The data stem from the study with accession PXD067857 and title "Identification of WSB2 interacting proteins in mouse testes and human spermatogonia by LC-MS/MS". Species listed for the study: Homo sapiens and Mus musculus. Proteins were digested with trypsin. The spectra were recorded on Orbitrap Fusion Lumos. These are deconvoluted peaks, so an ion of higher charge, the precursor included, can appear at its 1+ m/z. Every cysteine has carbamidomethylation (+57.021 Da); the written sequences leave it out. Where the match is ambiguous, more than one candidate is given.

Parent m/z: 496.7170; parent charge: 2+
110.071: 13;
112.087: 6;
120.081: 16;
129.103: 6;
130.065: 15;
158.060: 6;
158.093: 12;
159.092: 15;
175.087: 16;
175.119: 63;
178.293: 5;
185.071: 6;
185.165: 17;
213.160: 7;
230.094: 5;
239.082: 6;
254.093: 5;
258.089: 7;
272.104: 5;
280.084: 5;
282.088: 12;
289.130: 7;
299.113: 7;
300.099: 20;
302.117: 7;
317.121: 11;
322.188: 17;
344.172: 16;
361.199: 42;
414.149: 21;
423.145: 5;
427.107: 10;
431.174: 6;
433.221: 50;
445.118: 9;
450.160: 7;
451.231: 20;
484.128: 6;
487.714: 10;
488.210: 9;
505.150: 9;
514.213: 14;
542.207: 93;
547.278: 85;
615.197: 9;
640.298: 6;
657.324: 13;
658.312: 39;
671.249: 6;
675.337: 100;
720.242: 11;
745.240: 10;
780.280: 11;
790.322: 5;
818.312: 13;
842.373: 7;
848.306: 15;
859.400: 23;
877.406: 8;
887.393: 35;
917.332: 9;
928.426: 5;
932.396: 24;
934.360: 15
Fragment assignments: {"110.07": "imm H", "112.09": "imm R-17", "120.08": "imm F", "158.09": "y1-17", "175.12": "y1", "322.19": "y2", "433.22": "y3-18", "451.23": "y3", "487.71": "precursor-18^2", "488.21": "precursor-17^2", "514.21": "a4", "542.21": "b4", "671.25": "b5", "790.32": "a6", "818.31": "b6"}
Putative peptide: HM(ox)QEEFR
Probability correct: 75%
Other possibilities: anything else, 25%
Observed mass: 991.419 Da